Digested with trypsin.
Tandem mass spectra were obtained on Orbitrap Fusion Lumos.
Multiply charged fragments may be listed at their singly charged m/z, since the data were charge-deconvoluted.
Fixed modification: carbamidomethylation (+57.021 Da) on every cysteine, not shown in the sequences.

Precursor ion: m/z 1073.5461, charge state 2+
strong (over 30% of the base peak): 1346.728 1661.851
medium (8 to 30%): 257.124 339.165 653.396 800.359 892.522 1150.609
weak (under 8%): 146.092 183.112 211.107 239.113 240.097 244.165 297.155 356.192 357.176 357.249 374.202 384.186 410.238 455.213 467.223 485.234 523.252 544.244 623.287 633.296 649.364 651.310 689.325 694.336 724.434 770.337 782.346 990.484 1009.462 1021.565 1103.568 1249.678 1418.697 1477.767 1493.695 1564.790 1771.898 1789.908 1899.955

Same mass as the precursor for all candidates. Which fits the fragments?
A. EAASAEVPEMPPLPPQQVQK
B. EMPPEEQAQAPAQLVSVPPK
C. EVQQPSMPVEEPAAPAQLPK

Option C. Ion matches (b and y): 0 for A, 1 for B and 17 for C.

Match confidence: 99%
Identified fragments: 211.107 b2-H2O, 244.165 y2, 257.124 internal-QQ, 297.155 internal-PAQ, 339.165 b3-H2O, 356.192 internal-VQQ, 357.176 b3, 357.249 y3, 410.238 internal-PAQL, 455.213 internal-PVEE, 467.223 b4-H2O, 485.234 b4, 651.310 b6-H2O, 653.396 y6, 724.434 y7, 782.346 b7-H2O, 800.359 b7, 892.522 y9, 1021.565 y10, 1150.609 y11, 1249.678 y12, 1346.728 y13, 1477.767 y14, 1493.695 b14, 1564.790 y15, 1661.851 y16, 1771.898 y17-H2O, 1789.908 y17, 1899.955 y18-H2O